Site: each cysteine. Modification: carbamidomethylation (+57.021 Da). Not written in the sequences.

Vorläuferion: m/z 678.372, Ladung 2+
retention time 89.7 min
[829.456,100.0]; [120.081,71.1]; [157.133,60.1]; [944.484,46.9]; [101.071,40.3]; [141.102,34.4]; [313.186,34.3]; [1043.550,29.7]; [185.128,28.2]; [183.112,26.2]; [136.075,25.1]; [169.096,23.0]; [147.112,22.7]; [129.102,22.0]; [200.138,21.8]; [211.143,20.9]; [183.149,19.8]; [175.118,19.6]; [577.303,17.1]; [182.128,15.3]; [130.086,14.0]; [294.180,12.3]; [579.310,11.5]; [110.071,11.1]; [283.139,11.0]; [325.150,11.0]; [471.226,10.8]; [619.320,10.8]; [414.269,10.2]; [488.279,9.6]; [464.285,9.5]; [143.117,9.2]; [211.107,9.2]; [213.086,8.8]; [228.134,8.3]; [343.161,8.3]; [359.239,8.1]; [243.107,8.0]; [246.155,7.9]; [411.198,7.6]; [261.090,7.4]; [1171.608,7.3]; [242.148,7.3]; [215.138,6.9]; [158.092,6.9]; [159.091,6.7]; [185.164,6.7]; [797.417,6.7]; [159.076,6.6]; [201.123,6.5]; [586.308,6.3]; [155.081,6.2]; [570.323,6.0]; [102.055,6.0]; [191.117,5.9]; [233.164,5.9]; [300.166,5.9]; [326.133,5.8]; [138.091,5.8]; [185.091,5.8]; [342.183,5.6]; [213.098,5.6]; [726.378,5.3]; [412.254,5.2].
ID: AIQVDPLMEIAR (99%)
PTMs: none
Elemental formula: C59H102N16O18S
Theoretical neutral mass: 1354.7279 Da
Intensity explained: 46%
Cleavages seen: 9 of 11
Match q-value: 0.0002
Protein: BMA-EMB-4 (bma-emb-4, A0A0K0JR58)
Neutral mass: 1354.729 Da
Matched peaks: y7 = 829.456, a2 = 157.133, y8 = 944.484, Imm-Q = 101.071, b3 = 313.186, y9 = 1043.550, b2 = 185.128, y1 = 175.118, y10-H2O²⁺ = 577.303, int PLME = 471.226, y5 = 619.320, y4 = 488.279, int QVD = 343.161, y3 = 359.239, y2 = 246.155, y10 = 1171.608, y1-NH3 = 158.092, y10²⁺ = 586.308, Imm-E = 102.055, int PLM = 342.183, b4 = 412.254

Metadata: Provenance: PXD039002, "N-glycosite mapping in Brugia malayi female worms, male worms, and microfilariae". The sample analysed here came from Brugia malayi. Sample conditions: material: microfilariae; time: microfilariae; treatment: PNGase F deglycosylation in 18O water; extract: total tryptic peptides (no enrichment). The digesting enzyme was trypsin. Run on Q Exactive, fragmented with HCD.